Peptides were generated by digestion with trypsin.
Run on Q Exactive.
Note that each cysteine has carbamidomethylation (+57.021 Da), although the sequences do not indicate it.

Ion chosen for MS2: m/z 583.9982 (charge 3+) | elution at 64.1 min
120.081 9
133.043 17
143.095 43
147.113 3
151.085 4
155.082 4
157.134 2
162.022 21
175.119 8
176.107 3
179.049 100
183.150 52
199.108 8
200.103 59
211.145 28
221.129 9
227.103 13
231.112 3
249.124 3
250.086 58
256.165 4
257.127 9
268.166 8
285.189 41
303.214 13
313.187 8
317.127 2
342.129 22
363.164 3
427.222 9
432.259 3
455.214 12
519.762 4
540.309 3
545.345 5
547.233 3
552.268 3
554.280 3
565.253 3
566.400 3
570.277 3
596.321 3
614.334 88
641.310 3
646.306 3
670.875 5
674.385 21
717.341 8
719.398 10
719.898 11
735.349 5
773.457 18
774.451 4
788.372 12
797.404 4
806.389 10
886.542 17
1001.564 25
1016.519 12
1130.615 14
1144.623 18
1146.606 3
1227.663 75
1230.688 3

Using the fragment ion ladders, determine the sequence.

The neutral mass of the precursor (m/z 583.9982, 3+) is 1748.973 Da.

y series from the C-terminal end, starting value H2O + H+ (19.018):
y1 175.119: +156.101 = R
y2 303.214: +128.095 = K
y3 432.259: +129.045 = E
y4 545.345: +113.086 = L/I
y5 674.385: +129.040 = E
y6 773.457: +99.072 = V
y7 886.542: +113.085 = L/I
y8 1001.564: +115.022 = D
y9 1130.615: +129.051 = E
y10 1227.663: +97.048 = P
Subtracting the last y ion from MH+: 522.32 = a gap (residues unknown)

Take a proton (1.007) as the start and read the b series from the N-terminus:
b? 200.103: +199.096 = a gap that could be A + Q
b? 313.187: +113.084 = L/I

Given the precursor mass, the b ion at 313.187 and the y ion at 1227.663 break bonds that are 210.14 apart: a gap that could be L/I + P

The steps fix {199.096}L{210.14}PEDLVELEKR, where a mass stands for residues that they leave open. Read L as L or I.

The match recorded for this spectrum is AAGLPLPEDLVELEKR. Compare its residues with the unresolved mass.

Gap 199.096 -> AAG (199.096)
Gap 210.14 -> PL (210.137)
Whole peptide: calculated 1748.967 Da, measured 1748.973.

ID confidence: high, 99%
Assignments: 175.119 = y1 | 303.214 = y2 | 432.259 = y3 | 545.345 = y4 | 674.385 = y5 | 773.457 = y6 | 886.542 = y7 | 1001.564 = y8 | 1130.615 = y9 | 1227.663 = y10 | 614.334 = y10²⁺ | 670.875 = y11²⁺ | 719.398 = y12²⁺ | 200.103 = b3 | 313.187 = b4 | 268.166 = internal-GLP | 342.129 = internal-PED | 455.214 = internal-LPED | 552.268 = internal-PLPED | 554.280 = internal-PEDLV | 719.898 = y12²⁺ M+1